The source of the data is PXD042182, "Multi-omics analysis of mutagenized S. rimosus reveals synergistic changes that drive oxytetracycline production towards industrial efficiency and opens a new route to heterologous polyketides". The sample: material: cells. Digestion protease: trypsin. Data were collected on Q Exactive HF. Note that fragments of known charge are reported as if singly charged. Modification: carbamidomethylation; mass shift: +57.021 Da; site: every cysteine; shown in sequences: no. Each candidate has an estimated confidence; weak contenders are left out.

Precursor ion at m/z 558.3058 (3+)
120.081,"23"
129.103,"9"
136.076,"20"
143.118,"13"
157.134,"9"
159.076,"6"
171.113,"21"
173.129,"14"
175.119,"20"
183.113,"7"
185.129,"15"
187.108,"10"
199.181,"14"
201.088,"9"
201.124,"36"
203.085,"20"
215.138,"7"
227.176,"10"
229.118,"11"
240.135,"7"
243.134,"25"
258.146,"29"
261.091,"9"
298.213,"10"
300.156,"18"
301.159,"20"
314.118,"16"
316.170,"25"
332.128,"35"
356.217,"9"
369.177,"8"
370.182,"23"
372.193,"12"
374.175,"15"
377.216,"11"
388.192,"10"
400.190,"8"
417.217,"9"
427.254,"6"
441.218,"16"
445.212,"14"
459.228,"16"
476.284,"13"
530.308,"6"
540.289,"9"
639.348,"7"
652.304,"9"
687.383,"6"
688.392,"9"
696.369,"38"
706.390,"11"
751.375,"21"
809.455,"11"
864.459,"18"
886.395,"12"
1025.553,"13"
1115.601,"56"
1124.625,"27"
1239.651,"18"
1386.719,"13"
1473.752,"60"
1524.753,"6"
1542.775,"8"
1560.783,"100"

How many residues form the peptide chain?
It contains 16 residues.

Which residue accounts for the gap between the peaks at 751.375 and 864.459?
Observed difference: 113.084. Matching residue: leucine or isoleucine (L/I). Residue mass: 113.084.

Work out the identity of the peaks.
y1 +R 175.12; y3 +TT 377.22; y4 +V 476.28; y5 +Y 639.35; y6 +G 696.37; y7 +L 809.46; b2 +AL 185.13; b7 652.30; b8 +V 751.38; b9 +L 864.46; a2 157.13; Imm-Y 136.08

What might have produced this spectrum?
ALTGHGDVLLGYVTTR (99%)

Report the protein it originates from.
Cystathionine gamma-synthase (metB2, A0ABY3Z475), residues 197 to 212.

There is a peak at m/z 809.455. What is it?
m/z 809.455, ion y7, the last 7 residues (LGYVTTR), charge 1+.